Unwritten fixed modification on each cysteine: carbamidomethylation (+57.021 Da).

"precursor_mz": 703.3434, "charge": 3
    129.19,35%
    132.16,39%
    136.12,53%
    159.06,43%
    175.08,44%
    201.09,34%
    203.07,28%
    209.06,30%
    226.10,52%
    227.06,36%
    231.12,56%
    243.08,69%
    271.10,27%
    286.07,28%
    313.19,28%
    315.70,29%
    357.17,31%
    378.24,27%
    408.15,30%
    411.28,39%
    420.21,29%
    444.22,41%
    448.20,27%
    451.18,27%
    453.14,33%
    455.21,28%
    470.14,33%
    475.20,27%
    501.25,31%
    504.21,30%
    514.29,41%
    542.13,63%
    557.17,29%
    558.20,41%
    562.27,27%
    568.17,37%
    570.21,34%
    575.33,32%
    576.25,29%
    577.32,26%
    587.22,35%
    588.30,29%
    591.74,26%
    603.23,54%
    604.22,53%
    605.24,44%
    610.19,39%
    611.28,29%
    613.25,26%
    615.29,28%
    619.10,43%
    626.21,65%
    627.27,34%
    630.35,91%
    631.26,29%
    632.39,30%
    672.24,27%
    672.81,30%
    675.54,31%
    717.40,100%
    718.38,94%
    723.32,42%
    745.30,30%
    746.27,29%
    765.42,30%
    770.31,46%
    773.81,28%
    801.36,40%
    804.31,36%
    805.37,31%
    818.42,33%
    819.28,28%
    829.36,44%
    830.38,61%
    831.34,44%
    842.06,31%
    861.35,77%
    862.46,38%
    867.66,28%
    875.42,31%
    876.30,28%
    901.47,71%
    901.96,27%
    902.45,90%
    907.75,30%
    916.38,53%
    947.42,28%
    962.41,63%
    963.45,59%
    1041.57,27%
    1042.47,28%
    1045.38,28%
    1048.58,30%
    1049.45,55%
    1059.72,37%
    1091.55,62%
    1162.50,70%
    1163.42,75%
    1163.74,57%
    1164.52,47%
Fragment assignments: y1 +R at 175.08, y4 +SGT at 420.21, y6 +PL at 630.35, y6^2 at 315.70, y7 +S at 717.40, y8 +S at 804.31, y9 +G at 861.35, y10 +T at 962.41, y11 +E at 1091.55, b2 +TE at 231.12, b3 +F at 378.24, y6-NH3 at 613.25, b10-H2O^2 at 615.29, a2 at 203.07, Imm-Y at 136.12, y6 isotope at 631.26, y9 isotope at 862.46
First choice: TEFYSIYIETGSSPLSGTR
Assignment confidence: 99%
Modifications: none
Molecular formula: C94H142N22O33
Monoisotopic mass: 2107.0110 Da
Error: -1.2 ppm
Explained intensity: 20%
Bonds covered: 10 of 18
Organism: Trichodesmium erythraeum
Order not shown by the fragments: T1-E2, Y4-I8, P14-L15, S16-T18

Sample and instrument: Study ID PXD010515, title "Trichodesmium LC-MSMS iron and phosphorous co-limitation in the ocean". organism=Trichodesmium erythraeum IMS101. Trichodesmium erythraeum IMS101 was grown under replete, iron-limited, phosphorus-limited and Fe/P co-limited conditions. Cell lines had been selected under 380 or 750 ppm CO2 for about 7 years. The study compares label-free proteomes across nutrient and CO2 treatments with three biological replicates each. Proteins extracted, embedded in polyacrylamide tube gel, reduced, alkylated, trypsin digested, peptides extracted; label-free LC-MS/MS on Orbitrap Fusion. Sample details: strain: IMS101. enzyme=trypsin. Source instrument: Orbitrap Fusion. MS2 resolution: low (0.5 m/z tolerance).